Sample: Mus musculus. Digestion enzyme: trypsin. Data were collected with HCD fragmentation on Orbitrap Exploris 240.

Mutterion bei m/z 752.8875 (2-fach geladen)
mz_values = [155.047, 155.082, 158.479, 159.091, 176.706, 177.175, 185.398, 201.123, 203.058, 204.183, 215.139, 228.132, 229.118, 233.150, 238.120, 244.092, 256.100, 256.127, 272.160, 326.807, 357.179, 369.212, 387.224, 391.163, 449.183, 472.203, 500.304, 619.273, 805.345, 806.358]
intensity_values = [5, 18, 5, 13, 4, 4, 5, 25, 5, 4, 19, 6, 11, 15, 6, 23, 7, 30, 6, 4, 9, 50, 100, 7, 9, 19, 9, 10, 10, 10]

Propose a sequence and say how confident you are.
1. DIQDFWISLPGTL, secure

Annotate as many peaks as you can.
internal PG = 155.082; W immonium = 159.091; a2 = 201.123; y2-18 = 215.139; b2 = 229.118; y2 = 233.150; internal PGT-18 = 238.120; internal QD = 244.092; internal PGT = 256.127; y3-18 = 272.160; b3 = 357.179; y4-18 = 369.212; y4 = 387.224; internal QDF = 391.163; internal DFW = 449.183; b4 = 472.203; y5 = 500.304; b5 = 619.273; b6 = 805.345

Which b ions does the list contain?
b2, b3, b4, b5 and b6.